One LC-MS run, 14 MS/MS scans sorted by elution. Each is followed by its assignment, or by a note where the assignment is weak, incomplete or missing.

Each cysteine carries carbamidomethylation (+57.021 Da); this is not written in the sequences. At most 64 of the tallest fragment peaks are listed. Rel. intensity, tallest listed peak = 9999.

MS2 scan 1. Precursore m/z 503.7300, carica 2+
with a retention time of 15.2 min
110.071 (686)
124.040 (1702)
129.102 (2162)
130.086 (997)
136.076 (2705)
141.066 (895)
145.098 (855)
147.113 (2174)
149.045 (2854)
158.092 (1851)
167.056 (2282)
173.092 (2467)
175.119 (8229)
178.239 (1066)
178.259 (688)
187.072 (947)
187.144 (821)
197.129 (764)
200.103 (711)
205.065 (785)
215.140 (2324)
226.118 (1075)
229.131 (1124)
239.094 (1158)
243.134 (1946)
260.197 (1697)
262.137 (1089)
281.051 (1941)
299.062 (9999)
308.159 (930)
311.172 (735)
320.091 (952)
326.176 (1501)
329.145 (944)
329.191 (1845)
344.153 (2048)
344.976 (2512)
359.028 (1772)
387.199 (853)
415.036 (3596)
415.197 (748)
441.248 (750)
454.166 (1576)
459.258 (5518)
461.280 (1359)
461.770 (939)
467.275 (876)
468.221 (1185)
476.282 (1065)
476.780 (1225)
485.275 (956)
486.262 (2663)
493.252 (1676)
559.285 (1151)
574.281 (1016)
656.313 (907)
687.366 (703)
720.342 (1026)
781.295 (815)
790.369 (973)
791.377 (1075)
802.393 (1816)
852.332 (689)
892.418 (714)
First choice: GM[Oxidation]DLDPQSK
Chance of being right: 0.90
Labelled peaks: 459.26 y4, 147.11 y1, 129.10 y1-18, 802.39 y7, 574.28 y5, 130.09 y1-17, 320.09 b3, 141.07 b2-64, 205.07 b2, 441.25 y4-18, 687.37 y6

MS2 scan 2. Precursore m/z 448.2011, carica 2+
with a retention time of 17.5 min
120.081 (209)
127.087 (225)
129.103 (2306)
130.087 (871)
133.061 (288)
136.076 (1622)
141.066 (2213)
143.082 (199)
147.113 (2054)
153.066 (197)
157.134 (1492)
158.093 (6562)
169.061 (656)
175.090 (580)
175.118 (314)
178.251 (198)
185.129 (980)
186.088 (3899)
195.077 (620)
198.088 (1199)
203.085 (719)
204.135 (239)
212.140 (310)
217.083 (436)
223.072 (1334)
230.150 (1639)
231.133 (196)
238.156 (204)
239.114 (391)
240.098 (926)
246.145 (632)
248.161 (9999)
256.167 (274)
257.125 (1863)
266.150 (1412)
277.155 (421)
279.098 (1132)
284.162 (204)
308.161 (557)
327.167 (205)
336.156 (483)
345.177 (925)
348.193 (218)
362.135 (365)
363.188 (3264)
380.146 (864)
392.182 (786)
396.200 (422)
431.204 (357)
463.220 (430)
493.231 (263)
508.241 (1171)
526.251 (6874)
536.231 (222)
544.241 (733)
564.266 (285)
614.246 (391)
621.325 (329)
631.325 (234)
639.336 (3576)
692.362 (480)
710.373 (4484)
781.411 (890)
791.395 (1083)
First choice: unassigned

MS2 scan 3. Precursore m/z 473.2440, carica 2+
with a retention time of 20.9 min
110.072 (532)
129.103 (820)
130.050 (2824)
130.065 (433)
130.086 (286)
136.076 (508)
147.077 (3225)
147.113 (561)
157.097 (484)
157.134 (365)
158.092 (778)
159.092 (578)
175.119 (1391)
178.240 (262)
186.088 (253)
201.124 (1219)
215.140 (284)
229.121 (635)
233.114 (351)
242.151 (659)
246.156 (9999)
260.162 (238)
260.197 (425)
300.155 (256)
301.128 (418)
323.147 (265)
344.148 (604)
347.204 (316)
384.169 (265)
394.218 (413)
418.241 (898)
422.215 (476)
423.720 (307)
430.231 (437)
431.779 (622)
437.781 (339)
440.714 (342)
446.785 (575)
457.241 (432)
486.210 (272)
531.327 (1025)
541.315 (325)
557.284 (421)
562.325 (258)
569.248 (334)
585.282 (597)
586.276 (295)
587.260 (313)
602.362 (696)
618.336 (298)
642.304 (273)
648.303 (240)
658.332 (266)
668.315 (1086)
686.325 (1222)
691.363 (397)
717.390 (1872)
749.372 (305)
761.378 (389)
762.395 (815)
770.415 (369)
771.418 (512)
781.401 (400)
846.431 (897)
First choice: VGQHYTIQ
Chance of being right: 0.98
Labelled peaks: 147.08 y1, 130.05 y1-17, 686.33 b6, 668.32 b6-18, 129.10 a2, 242.15 y2-18, 585.28 b5, 110.07 imm. H, 136.08 imm. Y, 157.10 b2, 422.22 b4, 557.28 a5, 394.22 a4, 781.40 b7-18, 486.21 int GQHY, 658.33 a6, 323.15 int GQH, 260.16 y2

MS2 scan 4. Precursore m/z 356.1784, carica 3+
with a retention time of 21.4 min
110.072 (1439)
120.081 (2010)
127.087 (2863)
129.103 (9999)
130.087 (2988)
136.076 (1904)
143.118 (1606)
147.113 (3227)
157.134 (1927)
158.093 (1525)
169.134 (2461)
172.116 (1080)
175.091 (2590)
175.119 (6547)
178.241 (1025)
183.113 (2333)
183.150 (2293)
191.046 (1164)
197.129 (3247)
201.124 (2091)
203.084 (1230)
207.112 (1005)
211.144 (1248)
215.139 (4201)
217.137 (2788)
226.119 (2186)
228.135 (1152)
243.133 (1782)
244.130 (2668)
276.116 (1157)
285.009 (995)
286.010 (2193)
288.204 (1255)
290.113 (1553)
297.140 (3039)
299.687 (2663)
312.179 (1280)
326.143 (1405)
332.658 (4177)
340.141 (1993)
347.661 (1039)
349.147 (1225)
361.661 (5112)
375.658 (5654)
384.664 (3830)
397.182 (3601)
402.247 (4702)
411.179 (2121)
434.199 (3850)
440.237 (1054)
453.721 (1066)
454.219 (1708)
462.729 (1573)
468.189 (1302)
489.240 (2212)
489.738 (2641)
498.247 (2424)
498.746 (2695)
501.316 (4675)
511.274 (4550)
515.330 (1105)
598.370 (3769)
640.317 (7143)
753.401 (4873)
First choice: AAAQAAGLEVK + a calcium ion in place of two protons (+37.947 Da) (site open)
Chance of being right: 0.40
Labelled peaks: 129.10 y1-18, 147.11 y1, 130.09 y1-17, 498.75 y10^2 M+1, 489.74 y10-17^2, 498.25 y10^2, 489.24 y10-18^2, 454.22 y9-17^2, 462.73 y9^2, 453.72 y9-18^2

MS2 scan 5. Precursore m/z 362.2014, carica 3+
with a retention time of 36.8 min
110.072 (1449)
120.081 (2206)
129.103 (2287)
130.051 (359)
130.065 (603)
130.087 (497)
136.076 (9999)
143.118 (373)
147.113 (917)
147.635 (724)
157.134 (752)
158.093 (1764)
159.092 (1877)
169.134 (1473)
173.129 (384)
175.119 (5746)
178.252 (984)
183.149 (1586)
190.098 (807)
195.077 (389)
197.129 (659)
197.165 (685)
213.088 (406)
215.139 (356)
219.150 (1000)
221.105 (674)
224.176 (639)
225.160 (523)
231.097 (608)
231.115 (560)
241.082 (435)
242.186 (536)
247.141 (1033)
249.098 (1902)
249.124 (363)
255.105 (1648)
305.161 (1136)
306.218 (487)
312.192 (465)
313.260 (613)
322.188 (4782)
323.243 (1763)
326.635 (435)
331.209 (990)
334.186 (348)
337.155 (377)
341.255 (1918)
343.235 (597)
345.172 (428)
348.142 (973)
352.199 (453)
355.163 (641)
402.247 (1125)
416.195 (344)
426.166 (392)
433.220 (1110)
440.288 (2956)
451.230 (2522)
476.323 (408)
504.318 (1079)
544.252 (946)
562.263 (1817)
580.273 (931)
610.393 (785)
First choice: KLVYEEFR via the M+1 peak
Chance of being right: 0.99
Labelled peaks: 136.08 imm. Y, 175.12 y1, 322.19 y2, 451.23 y3, 120.08 imm. F, 341.26 b3, 562.26 y4-18, 158.09 y1-17, 323.24 b3-18, 305.16 y2-17, 433.22 y3-18, 504.32 b4, 580.27 y4, 224.18 b2-18, 313.26 a3, 242.19 b2, 225.16 b2-17, 476.32 a4

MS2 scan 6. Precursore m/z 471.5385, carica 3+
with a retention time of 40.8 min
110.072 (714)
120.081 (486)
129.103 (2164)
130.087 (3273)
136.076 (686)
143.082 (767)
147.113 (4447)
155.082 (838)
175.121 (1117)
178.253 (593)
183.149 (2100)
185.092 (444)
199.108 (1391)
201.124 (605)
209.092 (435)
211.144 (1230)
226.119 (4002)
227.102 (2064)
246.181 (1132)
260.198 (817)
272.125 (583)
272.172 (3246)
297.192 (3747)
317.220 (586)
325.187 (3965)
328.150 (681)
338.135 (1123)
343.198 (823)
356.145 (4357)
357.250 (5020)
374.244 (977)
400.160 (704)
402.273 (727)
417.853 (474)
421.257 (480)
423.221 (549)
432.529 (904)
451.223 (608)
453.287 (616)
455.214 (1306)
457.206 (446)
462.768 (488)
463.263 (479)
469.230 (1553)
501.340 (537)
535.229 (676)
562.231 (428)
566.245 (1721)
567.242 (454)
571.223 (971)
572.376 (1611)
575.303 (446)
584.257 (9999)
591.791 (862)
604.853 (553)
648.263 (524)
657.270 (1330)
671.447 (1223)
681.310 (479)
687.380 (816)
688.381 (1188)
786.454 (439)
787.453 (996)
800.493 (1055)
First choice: no reliable match

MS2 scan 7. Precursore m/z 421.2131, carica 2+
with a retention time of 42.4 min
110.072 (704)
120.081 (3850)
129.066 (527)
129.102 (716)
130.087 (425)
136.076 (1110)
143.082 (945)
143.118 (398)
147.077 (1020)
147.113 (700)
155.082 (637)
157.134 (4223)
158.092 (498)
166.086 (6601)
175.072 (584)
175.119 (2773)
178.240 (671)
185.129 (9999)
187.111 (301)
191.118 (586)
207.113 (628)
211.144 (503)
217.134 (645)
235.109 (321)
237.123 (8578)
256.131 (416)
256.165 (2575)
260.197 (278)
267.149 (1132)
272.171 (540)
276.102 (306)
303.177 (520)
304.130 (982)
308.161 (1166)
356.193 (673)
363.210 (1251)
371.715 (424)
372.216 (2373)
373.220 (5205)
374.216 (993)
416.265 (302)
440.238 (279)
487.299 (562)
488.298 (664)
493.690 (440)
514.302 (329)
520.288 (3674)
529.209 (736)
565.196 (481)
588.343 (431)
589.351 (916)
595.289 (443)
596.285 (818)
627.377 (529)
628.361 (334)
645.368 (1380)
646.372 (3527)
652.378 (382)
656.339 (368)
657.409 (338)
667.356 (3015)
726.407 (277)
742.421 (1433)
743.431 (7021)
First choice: SSFFPTR
Chance of being right: 0.95
Labelled peaks: 373.22 y3, 120.08 imm. F, 520.29 y4, 667.36 y5, 175.12 y1, 147.08 a2, 304.13 b3-18, 356.19 y3-17, 175.07 b2, 158.09 y1-17

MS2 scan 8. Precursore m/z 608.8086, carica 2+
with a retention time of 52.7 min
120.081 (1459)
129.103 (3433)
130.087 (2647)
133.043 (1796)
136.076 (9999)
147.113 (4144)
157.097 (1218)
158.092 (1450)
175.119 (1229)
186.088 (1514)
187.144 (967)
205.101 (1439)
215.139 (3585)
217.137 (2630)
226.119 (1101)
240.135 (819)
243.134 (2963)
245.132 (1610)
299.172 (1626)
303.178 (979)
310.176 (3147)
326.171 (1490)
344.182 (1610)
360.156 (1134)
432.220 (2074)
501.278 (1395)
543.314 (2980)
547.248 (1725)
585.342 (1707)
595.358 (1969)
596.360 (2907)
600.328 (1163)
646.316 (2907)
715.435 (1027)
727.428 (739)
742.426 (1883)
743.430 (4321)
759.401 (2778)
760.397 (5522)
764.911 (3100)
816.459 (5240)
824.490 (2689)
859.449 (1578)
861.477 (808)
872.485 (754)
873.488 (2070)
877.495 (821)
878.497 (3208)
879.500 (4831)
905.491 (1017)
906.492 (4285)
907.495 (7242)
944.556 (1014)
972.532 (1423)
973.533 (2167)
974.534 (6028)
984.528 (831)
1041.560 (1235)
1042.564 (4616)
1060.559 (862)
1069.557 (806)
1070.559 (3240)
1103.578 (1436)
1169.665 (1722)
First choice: TMCPALPLADK
Chance of being right: 0.85
Labelled peaks: 147.11 y1, 129.10 y1-18, 543.31 y5, 824.49 y8, 130.09 y1-17, 133.04 imm. C(cam), 205.10 a2, 984.53 y9, 727.43 y7

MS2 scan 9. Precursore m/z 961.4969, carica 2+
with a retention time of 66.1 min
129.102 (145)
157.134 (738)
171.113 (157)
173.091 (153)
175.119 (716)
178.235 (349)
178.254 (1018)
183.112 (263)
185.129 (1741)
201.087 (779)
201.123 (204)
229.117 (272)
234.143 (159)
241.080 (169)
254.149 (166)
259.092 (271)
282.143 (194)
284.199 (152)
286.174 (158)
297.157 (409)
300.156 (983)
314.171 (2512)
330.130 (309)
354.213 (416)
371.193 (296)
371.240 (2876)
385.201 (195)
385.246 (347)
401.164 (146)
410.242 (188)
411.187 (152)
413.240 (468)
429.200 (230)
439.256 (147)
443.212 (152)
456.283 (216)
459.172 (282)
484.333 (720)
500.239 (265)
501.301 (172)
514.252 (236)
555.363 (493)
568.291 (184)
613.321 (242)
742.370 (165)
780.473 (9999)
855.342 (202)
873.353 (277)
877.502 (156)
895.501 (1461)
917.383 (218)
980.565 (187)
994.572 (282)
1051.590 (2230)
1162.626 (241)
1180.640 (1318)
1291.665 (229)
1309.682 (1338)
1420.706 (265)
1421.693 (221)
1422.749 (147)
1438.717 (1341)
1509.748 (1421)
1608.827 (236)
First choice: LAEVAEEEGVDPQALPVR
Chance of being right: 0.99
Labelled peaks: 780.47 y7, 371.24 y3, 314.17 b3, 1051.59 y10, 185.13 b2, 895.50 y8, 1509.75 y14, 1438.72 y13, 1309.68 y12, 1180.64 y11, 300.16 int AEV, 201.09 int AE, 157.13 a2, 175.12 y1, 555.36 y5, 413.24 b4, 354.21 y3-17, 297.16 int PQA, 385.25 a4, 330.13 int AEE, 371.19 int AEVA, 459.17 int AEEE, 994.57 y9, 229.12 int EV, 259.09 int EE, 1420.71 y13-18, 613.32 b6, 1162.63 y11-18, 1608.83 y15, 429.20 int EVAE, 1291.67 y12-18, 1421.69 y13-17, 201.12 int EV-28, 410.24 int PQAL, 241.08 int EE-18, 742.37 b7, 286.17 a3, 171.11 int VA, 877.50 y8-18, 173.09 int AE-28, 401.16 int EGVD

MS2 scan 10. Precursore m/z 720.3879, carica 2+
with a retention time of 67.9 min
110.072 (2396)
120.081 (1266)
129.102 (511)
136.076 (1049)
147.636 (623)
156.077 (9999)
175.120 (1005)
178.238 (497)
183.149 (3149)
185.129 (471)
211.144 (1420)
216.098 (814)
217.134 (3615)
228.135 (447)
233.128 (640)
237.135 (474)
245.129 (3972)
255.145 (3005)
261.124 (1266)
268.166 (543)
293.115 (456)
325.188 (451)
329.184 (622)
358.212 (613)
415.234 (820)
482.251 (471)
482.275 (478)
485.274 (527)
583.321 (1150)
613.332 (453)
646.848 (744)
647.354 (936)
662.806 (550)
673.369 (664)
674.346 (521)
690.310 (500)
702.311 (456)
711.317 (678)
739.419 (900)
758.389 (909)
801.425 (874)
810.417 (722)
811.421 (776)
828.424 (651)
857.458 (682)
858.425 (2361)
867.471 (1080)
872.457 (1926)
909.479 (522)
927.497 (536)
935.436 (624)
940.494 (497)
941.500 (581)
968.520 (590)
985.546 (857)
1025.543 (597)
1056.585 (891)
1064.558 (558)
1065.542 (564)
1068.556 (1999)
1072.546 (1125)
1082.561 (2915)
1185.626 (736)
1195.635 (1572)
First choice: FPIGGTGAGVTNIVH
Chance of being right: 0.99
Labelled peaks: 156.08 y1, 245.13 b2, 217.13 a2, 183.15 int PI-28, 255.15 y2, 1082.56 y12, 110.07 imm. H, 1195.64 y13, 211.14 int PI, 120.08 imm. F, 583.32 y5, 1072.55 b12, 867.47 y9, 647.35 y14^2 M+1, 758.39 b9, 739.42 y7, 415.23 b4, 216.10 int TN, 646.85 y14^2, 1185.63 b13, 857.46 b10, 329.18 int TNI, 358.21 b3, 1025.54 y11, 968.52 y10, 941.50 b11-18 M+1, 1065.54 y12-17, 1064.56 y12-18, 268.17 int PIG, 940.49 b11-18, 482.28 y4, 237.14 y2-18, 325.19 int PIGG, 228.14 int NI

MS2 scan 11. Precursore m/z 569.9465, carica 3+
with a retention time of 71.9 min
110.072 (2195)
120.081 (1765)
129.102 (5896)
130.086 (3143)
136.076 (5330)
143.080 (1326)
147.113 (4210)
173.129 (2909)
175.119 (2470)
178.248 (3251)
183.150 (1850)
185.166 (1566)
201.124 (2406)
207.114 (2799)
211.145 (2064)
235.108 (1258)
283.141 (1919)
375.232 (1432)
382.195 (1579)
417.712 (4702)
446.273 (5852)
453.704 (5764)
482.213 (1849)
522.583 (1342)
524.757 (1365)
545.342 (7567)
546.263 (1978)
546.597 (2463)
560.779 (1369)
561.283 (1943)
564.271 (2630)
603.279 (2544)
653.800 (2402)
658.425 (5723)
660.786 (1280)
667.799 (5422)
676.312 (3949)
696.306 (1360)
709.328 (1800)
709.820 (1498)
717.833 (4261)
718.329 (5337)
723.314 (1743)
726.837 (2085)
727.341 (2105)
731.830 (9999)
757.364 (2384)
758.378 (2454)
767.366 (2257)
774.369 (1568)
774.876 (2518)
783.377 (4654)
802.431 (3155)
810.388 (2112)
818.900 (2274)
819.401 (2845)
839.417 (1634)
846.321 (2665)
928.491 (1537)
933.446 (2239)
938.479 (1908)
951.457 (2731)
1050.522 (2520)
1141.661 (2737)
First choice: AAIQQQLDGLEEQVK, carrying a calcium ion in place of two protons (+37.947 Da) at an undetermined site
Chance of being right: 0.40
Labelled peaks: 129.10 y1-18, 718.33 y12-17^2, 783.38 y13^2, 717.83 y12-18^2, 147.11 y1, 802.43 y7, 130.09 y1-17, 819.40 y14^2 M+1, 564.27 prec-17^3, 774.88 y13-18^2 M+1, 653.80 y11-18^2, 818.90 y14^2, 810.39 y14-17^2, 727.34 y12^2 M+1, 726.84 y12^2, 774.37 y13-18^2, 143.08 b2

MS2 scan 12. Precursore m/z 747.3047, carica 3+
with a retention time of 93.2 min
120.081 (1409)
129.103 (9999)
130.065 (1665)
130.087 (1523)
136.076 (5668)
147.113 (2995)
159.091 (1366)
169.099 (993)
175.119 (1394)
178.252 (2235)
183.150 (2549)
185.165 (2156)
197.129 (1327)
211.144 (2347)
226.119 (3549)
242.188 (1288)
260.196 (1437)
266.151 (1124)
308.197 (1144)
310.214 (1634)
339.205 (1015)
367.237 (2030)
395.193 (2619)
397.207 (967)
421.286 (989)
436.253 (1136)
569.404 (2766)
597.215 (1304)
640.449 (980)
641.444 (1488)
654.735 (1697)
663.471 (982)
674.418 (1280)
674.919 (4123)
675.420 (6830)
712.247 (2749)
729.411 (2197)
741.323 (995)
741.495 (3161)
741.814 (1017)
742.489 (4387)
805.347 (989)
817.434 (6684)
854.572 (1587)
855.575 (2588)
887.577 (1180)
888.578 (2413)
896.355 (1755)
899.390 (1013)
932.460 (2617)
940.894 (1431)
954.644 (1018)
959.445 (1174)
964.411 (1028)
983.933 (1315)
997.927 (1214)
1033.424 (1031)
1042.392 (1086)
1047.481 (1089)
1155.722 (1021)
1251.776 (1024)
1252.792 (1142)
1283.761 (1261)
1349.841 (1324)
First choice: GVYEAEDYIDDDGLGNGPFR + a calcium ion in place of two protons (+37.947 Da) (site open)
Chance of being right: 0.40
Labelled peaks: 129.10 a2, 817.43 y8, 136.08 imm. Y, 932.46 y9, 896.36 y16^2, 120.08 imm. F, 175.12 y1, 1047.48 y10, 1033.42 y18-18^2

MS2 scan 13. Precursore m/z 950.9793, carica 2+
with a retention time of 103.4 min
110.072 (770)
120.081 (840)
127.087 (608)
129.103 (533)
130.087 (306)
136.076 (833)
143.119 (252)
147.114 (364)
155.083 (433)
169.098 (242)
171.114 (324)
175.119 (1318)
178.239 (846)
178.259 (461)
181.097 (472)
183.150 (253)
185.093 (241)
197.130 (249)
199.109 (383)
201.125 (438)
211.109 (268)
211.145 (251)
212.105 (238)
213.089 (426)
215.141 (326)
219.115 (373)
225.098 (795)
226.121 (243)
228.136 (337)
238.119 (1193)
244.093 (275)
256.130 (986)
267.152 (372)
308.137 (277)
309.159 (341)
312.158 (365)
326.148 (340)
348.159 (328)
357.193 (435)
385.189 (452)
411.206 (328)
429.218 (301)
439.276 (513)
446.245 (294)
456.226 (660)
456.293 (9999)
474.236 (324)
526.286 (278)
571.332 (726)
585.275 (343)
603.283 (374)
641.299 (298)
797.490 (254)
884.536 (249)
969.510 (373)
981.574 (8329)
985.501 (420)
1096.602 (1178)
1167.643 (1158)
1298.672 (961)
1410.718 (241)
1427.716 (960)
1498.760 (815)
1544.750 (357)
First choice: GPTFAEMADPSLIDPALR
Chance of being right: 0.99
Labelled peaks: 456.29 y4, 981.57 y9, 175.12 y1, 238.12 b3-18, 1096.60 y10, 1167.64 y11, 256.13 b3, 1298.67 y12, 1427.72 y13, 120.08 imm. F, 1498.76 y14, 456.23 b5-18, 127.09 a2, 181.10 int PT-18, 385.19 b4-18, 201.13 int SL, 155.08 b2, 213.09 int DP, 199.11 int PT, 603.28 b6, 219.12 int FA, 585.28 b6-18, 228.14 a3, 348.16 int FAE, 474.24 b5, 171.11 int PT-28, 526.29 int PSLID, 797.49 y7, 169.10 int PA, 185.09 int PS

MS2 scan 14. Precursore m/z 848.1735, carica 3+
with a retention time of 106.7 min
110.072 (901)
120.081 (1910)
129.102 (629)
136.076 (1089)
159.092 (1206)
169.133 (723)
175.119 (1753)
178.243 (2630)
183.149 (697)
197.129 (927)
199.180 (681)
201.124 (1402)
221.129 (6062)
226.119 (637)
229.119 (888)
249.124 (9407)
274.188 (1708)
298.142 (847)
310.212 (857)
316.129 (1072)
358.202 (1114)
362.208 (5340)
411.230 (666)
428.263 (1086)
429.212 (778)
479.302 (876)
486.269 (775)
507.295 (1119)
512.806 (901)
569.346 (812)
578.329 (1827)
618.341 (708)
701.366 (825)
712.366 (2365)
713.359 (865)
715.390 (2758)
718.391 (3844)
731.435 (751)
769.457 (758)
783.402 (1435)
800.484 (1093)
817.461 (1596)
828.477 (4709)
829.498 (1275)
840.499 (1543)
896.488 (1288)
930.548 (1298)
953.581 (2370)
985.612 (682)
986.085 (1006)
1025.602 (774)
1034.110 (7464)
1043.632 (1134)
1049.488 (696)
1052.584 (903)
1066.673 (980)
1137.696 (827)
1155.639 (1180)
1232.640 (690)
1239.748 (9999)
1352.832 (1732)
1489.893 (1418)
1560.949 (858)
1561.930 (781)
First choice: TFLLPPAAGLAHLPVIIVPGEFIR via the M+1 peak
Chance of being right: 0.99
Labelled peaks: 1239.75 y11, 249.12 b2, 1034.11 y20^2, 221.13 a2, 362.21 b3, 718.39 y6, 120.08 imm. F, 175.12 y1, 1352.83 y12, 817.46 y7, 1489.89 y13, 930.55 y8, 1043.63 y9, 507.30 int PPAAGL, 197.13 int PV, 110.07 imm. H, 310.21 int LPV, 701.37 y6-17, 169.13 int PV-28

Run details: Sample source (organism): Moorella thermoacetica ATCC 39073. Sample conditions: strain: ATCC 39073. The protease used was trypsin. The fragmentation method was HCD, and the measurements were made on Orbitrap Fusion Lumos.